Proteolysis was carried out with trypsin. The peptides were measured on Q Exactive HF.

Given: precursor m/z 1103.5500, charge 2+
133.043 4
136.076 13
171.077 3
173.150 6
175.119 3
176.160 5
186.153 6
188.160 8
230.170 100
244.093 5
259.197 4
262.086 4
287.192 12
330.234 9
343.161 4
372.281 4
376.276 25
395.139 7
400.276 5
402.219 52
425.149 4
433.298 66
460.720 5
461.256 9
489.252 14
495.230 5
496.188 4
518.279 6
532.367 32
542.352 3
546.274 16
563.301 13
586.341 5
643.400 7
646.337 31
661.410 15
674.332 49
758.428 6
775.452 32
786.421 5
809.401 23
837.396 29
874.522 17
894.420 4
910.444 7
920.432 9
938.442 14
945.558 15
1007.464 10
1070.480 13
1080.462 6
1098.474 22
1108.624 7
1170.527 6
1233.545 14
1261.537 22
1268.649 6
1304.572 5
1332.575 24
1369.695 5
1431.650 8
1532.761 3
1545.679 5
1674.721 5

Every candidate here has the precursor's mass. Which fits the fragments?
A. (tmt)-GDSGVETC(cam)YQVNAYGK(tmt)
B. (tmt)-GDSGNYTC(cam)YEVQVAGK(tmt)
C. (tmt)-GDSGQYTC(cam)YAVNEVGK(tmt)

Option C, (tmt)-GDSGQYTC(cam)YAVNEVGK(tmt). Counting the matched b and y ions gives 6 for A, 6 for B and 24 for C.

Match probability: 99%
Matched peaks: 230.170 (intact tag), 433.298 (y2+), 402.219 (b2+), 674.332 (b5+), 532.367 (y3+), 775.452 (y5+), 646.337 (a5+), 837.396 (b6+), 376.276 (y1+), 1332.575 (b10+), 809.401 (a6+), 1098.474 (b8+), 1261.537 (b9+), 874.522 (y6+), 546.274 (b4+), 661.410 (y4+), 945.558 (y7+), 938.442 (b7+), 489.252 (b3+), 1233.545 (a9+), 1070.480 (a8+), 136.076 (imm Y), 287.192 (b1+), 920.432 (b7-H2O+), 461.256 (a3+), 1431.650 (b11+), 1108.624 (y8+), 643.400 (y4-H2O+), 910.444 (a7+), 395.139 (internal C(cam)YA), 758.428 (y5-NH3+), 1268.649 (y9+), 518.279 (a4+), 1080.462 (b8-H2O+), 1674.721 (b13+), 244.093 (internal NE), 1369.695 (y10+), 1545.679 (b12+), 1304.572 (a10+), 259.197 (a1+), 343.161 (internal VNE), 425.149 (internal YTC(cam)), 894.420 (y14-NH3++), 262.086 (internal TC(cam)), 496.188 (internal TC(cam)YA), 133.043 (imm C(cam)), 1532.761 (y11+)